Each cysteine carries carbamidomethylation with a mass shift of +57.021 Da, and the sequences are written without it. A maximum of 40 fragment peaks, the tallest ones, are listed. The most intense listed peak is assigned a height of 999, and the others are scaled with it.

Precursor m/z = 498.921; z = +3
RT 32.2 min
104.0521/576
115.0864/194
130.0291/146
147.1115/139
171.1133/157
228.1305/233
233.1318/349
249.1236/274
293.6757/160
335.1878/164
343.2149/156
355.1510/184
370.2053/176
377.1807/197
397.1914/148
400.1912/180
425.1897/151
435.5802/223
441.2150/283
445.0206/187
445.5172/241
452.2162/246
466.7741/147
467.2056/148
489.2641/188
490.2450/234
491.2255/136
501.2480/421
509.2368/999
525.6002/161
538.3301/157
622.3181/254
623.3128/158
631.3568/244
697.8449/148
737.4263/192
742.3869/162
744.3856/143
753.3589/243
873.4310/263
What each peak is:
mz,ion
104.0521,Imm-M
147.1115,y_1
171.1133,internal GL
377.1807,y_7 2+
441.2150,y_8 2+
452.2162,y_4
491.2255,y_5-H2O
501.2480,b_6
509.2368,y_5
622.3181,y_6
742.3869,b_8
753.3589,y_7
873.4310,b_9
Candidate: IMAAGGLQMIGSMSK
Confidence: almost certain, 99%
Chemical formula: C62H111N17O19S3; Calculated monoisotopic mass: 1493.7404 Da; Intensity explained: 44%; Protein: Alanine--glyoxylate aminotransferase (AGXT, P21549); Residues: 37-51; Species: Homo sapiens; Precursor neutral mass: 1493.741 Da; Residues the ladder does not order: I1-G6, S12-S14

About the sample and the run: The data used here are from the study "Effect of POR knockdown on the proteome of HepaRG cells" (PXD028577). The analysed material came from Homo sapiens. Sample details: strain: HepaRG; material: differentiated HepaRG cells; genotype: vector control. Proteolytic enzyme: trypsin. Analysis was carried out on 6550 iFunnel Q-TOF LC/MS.